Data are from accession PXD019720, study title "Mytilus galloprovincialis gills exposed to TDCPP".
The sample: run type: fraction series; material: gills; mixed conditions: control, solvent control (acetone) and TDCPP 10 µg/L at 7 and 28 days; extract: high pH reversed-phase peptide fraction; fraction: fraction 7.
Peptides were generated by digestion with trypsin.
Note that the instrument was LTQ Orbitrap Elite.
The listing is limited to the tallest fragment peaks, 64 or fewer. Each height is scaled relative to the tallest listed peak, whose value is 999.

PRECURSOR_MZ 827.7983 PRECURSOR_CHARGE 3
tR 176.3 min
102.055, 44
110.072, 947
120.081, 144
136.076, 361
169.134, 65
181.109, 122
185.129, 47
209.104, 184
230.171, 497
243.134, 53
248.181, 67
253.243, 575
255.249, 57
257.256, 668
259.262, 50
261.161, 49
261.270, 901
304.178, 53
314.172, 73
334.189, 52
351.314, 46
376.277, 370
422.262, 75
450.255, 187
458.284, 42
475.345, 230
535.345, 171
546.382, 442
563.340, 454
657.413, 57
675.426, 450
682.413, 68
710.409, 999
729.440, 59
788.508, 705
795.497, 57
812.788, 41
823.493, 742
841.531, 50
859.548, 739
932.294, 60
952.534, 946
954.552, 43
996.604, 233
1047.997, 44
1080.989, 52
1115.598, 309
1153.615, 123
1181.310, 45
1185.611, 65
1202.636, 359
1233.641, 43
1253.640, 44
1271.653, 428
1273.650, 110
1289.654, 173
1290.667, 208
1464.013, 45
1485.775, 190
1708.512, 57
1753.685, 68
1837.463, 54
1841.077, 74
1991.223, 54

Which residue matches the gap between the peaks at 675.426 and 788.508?
Gap of 113.082 observed, consistent with residue mass 113.084 for leucine or isoleucine (L/I).

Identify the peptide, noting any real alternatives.
(tmt)-GYIFIEYSSPVHALEAVK(tmt), probability 0.99

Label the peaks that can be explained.
710.41 b4, 110.07 Imm-H, 952.53 b6, 823.49 b5, 859.55 y6, 788.51 y5, 230.17 whole tag, 563.34 b3, 675.43 y4, 546.38 y3, 1271.65 b9-H2O, 376.28 y1, 136.08 Imm-Y, 1202.64 b8, 1115.60 b7, 996.60 y7, 475.35 y2, 1290.67 b9 isotope, 1485.78 b11, 450.26 b2, 209.10 internal-HA, 1289.65 b9, 535.35 a3, 120.08 Imm-F, 181.11 internal-HA-CO, 422.26 a2, 314.17 internal-ALE, 682.41 a4, 657.41 y4-H2O, 795.50 a5, 243.13 internal-IE, 334.19 internal-PVH, 841.53 y6-H2O, 261.16 internal-IF, 185.13 internal-AL, 102.06 Imm-E

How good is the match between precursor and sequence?
Calc. m/z 827.7980, error +0.4 ppm.

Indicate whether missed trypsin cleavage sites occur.
Count: 0.

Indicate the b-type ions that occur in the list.
b2, b3, b4, b5, b6, b7, b8, b9 and b11.

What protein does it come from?
Eukaryotic translation initiation factor 3 subunit B (MGAL_10B008945, A0A8B6GEQ8), residues 111 to 128.